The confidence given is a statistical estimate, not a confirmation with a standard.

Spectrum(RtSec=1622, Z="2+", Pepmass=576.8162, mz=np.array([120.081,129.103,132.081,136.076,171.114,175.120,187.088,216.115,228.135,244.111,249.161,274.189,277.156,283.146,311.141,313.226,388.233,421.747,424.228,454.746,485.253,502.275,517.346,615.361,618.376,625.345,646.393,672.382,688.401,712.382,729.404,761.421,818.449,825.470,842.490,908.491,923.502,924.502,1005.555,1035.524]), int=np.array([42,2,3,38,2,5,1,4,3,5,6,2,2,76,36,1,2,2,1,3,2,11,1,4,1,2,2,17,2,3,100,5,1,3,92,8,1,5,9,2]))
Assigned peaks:
175.120	y1 +R
274.189	y2 +V
388.233	y3 +N
502.275	y4 +N
615.361	y5 +I
672.382	y6 +G
729.404	y7 +G
842.490	y8 +L
421.747	y8^2+
1005.555	y9 +Y
311.141	b2 +FY
424.228	b3 +L
485.253	y4-NH3
712.382	y7-NH3
825.470	y8-NH3
283.146	a2
171.114	int(LG)
228.135	int(IN)
249.161	int(YL-CO)
277.156	int(YL)
120.081	imm. F
136.076	imm. Y
Peptide: FYLGGINNVR
P(correct): 99%
PTMs: none; Elemental formula: C53H81N15O14; Calculated monoisotopic mass: 1151.6087 Da; Error: +7.9 ppm; Explained intensity: 90%; Bonds covered: 9 of 9; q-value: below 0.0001; Protein: Outer membrane protein assembly factor BamA (bamA, A0A4P6HHS7); Precursor neutral mass: 1151.618 Da; Stretches of unproven order: none

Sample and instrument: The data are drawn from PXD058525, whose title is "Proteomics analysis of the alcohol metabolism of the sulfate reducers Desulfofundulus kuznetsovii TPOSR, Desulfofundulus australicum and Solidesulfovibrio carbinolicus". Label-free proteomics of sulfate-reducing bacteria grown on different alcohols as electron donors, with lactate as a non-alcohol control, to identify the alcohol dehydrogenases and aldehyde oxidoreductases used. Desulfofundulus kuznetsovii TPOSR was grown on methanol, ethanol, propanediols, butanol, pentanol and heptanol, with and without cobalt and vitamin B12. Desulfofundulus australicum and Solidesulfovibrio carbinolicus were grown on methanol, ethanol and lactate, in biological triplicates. Sample details: material: cells; genotype: wild type; treatment: electron donor: ethanol; dose: 20 mM; medium: sulfate basal medium with cobalt and vitamin B12; time: mid-exponential phase. The protease used was trypsin. Instrument: Orbitrap Exploris 480; fragmentation: HCD.